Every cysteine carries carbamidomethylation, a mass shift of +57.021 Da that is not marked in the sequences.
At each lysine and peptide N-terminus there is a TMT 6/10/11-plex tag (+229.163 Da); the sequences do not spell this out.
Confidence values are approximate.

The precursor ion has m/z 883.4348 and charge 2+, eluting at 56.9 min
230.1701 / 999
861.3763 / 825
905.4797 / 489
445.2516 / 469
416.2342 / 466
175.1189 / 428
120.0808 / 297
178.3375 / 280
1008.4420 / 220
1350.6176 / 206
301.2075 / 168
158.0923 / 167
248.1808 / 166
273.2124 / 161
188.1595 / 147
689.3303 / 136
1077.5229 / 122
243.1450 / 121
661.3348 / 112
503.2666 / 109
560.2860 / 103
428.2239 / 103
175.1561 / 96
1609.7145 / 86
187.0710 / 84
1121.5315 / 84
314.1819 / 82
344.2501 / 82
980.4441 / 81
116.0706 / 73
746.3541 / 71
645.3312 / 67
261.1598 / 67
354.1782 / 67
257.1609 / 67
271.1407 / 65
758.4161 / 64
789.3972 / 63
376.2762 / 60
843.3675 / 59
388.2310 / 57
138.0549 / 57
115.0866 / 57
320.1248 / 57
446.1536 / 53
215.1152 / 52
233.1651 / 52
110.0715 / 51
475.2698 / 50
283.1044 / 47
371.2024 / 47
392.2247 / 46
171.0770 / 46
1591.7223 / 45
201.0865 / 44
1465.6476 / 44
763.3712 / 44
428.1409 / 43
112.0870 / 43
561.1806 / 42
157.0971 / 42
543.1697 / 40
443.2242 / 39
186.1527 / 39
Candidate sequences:
#1 ADSGEGDFLAEGGGVR, 0.99
Precursor mass error: +3.9 ppm; Cleavages seen: 12 of 15; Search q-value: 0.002; Protein match: Fibrinogen alpha chain (FGA, P02671); Protein positions: 20-35; Specificity: one end was not made by the enzyme
Peak identities:
112.0870,imm R-NH3
120.0808,imm F
157.0971,int GV
158.0923,y1-NH3
175.1189,y1
187.0710,int GE
201.0865,int AE
230.1701,whole tag
233.1651,int FL-CO
257.1609,y2-NH3
261.1598,int FL
271.1407,int GGGV
273.2124,a1
301.2075,b1
314.1819,y3-NH3
320.1248,int GDF
371.2024,y4-NH3
388.2310,y4
416.2342,b2
428.2239,y5-NH3
445.2516,y5
475.2698,a3
503.2666,b3
560.2860,b4
645.3312,y7
661.3348,a5
689.3303,b5
746.3541,b6
758.4161,y8
843.3675,b7-H2O
861.3763,b7
905.4797,y9
1008.4420,b8
1077.5229,y11
1121.5315,b9
1350.6176,y14
1465.6476,y15
1591.7223,b15

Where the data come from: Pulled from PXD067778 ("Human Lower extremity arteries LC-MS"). Source species: Homo sapiens. Conditions of this sample: material: lower extremity artery. Proteolysis was carried out with trypsin. MS/MS on TripleTOF 5600, fragmentation by HCD.